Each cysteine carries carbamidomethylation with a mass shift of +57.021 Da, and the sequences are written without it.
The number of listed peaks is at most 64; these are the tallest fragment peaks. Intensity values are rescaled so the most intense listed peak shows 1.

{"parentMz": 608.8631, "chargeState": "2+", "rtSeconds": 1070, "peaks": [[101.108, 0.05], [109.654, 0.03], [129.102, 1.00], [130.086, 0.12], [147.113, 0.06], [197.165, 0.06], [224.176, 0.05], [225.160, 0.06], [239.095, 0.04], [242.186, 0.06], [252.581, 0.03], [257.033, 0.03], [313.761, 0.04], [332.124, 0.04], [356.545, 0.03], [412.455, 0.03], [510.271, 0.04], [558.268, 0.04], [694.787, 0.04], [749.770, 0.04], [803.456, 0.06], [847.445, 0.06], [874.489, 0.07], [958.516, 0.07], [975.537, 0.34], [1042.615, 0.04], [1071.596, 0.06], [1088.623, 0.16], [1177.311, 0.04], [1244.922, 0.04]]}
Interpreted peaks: 147.11 (y1 +K); 803.46 (y6); 874.49 (y7 +A); 975.54 (y8 +T); 1088.62 (y9 +L); 242.19 (b2 +KL); 129.10 (y1-H2O); 130.09 (y1-NH3); 958.52 (y8-NH3); 1071.60 (y9-NH3); 224.18 (b2-H2O); 225.16 (b2-NH3); 101.11 (a1)
Top hit: KLTAMQRQLK, 99%
PTMs: none
Elemental formula: C52H97N17O14S
Calculated mass: 1215.7122 Da
Error: -0.4 ppm
Share of listed intensity explained: 76%
Cleavages seen: 5 of 9
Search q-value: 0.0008
Taxon: Mus musculus
Measured neutral mass: 1215.712 Da
Stretches of unproven order: M5-L9

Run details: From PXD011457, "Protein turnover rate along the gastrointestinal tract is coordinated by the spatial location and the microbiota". Species of origin: Mus musculus. The digest was prepared with trypsin. The technique used to fragment the peptides was HCD.